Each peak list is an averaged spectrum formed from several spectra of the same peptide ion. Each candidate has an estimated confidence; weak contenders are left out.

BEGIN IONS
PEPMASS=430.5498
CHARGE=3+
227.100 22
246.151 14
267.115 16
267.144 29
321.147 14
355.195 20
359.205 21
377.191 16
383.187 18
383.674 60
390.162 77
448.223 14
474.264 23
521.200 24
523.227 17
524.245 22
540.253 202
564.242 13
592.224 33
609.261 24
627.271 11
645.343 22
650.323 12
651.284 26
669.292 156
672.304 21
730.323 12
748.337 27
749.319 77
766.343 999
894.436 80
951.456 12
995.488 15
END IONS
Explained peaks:
246.151,y2 +AR
377.191,y3 +M
540.253,y4 +Y
669.292,y5 +E
766.343,y6 +P
383.674,y6²⁺
894.436,y7 +K
995.488,y8 +T
523.227,y4-NH3
651.284,y5-H2O
748.337,y6-H2O
749.319,y6-NH3
267.144,a2
227.100,internal-PE
355.195,internal-KPE
390.162,internal-PEY
474.264,internal-FTKP
521.200,internal-PEYM
Putative peptide: FFTKPEYMAR (secure)
Modifications: none | Molecular formula: C61H88N14O15S | Cleavages seen: 7 of 9

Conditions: Taxonomy: Zea mays. The spectra were recorded with CID fragmentation.